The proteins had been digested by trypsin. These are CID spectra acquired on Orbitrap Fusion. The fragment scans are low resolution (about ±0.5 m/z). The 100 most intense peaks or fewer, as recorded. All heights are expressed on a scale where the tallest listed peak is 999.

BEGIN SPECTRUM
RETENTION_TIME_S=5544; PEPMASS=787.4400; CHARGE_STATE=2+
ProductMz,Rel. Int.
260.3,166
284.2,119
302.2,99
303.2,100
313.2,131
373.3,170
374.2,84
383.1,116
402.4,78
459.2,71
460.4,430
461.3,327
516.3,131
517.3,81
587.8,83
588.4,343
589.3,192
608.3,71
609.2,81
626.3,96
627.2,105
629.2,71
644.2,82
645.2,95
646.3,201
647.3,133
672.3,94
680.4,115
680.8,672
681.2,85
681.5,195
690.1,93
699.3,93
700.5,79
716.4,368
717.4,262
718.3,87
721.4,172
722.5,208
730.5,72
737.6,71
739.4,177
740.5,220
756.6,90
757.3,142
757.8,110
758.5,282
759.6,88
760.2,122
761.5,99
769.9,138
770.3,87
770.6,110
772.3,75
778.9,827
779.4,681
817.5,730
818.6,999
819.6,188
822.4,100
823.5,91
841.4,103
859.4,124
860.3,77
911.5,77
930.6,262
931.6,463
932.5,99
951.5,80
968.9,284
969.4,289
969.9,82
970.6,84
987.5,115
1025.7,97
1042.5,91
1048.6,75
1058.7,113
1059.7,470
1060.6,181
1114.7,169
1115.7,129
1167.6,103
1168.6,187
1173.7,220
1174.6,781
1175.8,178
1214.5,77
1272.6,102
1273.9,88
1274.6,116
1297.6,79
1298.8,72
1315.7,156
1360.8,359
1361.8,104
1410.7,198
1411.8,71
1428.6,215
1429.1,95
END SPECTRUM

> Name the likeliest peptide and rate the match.
TLSVDQLTQQSLLK [99%]

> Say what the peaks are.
{"260.3": "y(2)", "284.2": "b(3)-H2O", "302.2": "b(3)", "373.3": "y(3)", "460.4": "y(4)", "516.3": "b(5)", "588.4": "y(5)", "626.3": "b(6)-H2O", "644.2": "b(6)", "680.8": "y(12)(2+)", "716.4": "y(6)", "739.4": "b(7)-H2O", "740.5": "b(7)-NH3", "778.9": "prec-H2O(2+)", "779.4": "prec-NH3(2+)", "817.5": "y(7)", "841.4": "b(8)-NH3", "930.6": "y(8)", "1058.7": "y(9)", "1114.7": "b(10)", "1115.7": "b(10)+i", "1173.7": "y(10)", "1272.6": "y(11)", "1297.6": "b(12)-NH3", "1298.8": "b(12)-NH3+i"}